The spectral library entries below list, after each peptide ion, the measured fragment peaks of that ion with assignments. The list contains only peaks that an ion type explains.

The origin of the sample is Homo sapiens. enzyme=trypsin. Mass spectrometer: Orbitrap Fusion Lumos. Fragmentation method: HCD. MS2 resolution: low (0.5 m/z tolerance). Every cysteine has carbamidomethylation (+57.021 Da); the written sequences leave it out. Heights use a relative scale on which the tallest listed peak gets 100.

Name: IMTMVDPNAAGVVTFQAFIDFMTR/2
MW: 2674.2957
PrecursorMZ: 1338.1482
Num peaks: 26
217.21 25 a2
245.17 29 b2
276.21 15 y2
328.19 44 b3-H2O
346.23 100 b3
407.21 14 y3
459.29 21 b4-H2O
477.30 15 b4
554.32 93 y4
555.31 38 y4 M+1
669.37 36 y5
670.37 16 y5 M+1
691.40 14 b6
782.45 26 y6
783.50 15 y6 M+1
929.55 30 y7
930.50 20 y7 M+1
1000.66 34 y8
1128.67 30 y9
1275.74 32 y10
1376.81 73 y11
1475.84 71 y12
1574.92 14 y13
1631.96 70 y14
1702.97 40 y15
1985.09 42 y18
Probability correct: 0.99